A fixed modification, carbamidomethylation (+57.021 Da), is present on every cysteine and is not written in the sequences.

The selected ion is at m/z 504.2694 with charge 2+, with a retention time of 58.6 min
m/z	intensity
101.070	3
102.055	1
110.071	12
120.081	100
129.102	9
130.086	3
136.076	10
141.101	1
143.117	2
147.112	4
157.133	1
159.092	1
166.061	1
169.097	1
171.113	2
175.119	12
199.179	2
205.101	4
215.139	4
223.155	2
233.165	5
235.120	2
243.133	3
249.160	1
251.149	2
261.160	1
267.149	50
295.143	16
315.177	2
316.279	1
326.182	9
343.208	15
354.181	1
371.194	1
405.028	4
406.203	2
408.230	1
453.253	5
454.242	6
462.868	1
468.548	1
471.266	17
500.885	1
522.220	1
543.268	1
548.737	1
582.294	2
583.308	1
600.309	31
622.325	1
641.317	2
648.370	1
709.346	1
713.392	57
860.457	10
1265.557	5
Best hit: FFLEQPAR (near certain, 99%)
Formula: C48H70N12O12 | Theoretical neutral mass: 1006.5236 Da | Precursor mass error: +0.6 ppm | Explained intensity: 80% | Protein: GH11706p (Dmel\CG14355, Q9VFM5) | Species: Drosophila melanogaster | Order taken from the database: P6-A7
Fragment assignments:
175.119,y1
343.208,y3
471.266,y4
600.309,y5
713.392,y6
860.457,y7
295.143,b2
408.230,b3
326.182,y3-NH3
453.253,y4-H2O
454.242,y4-NH3
582.294,y5-H2O
267.149,a2
141.101,int. PA-CO
169.097,int. PA
215.139,int. LE-CO
233.165,int. FL-CO
243.133,int. LE
261.160,int. FL
371.194,int. LEQ
101.070,imm Q
102.055,imm E
120.081,imm F

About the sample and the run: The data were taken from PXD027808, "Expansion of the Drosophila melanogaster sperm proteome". Sample organism: Drosophila melanogaster. Experimental condition: strain: w1118; material: sperm from seminal vesicles; time: 7 days old; medium: cornmeal medium. The protein sample was treated with trypsin for digestion. The measurements were made on Q Exactive.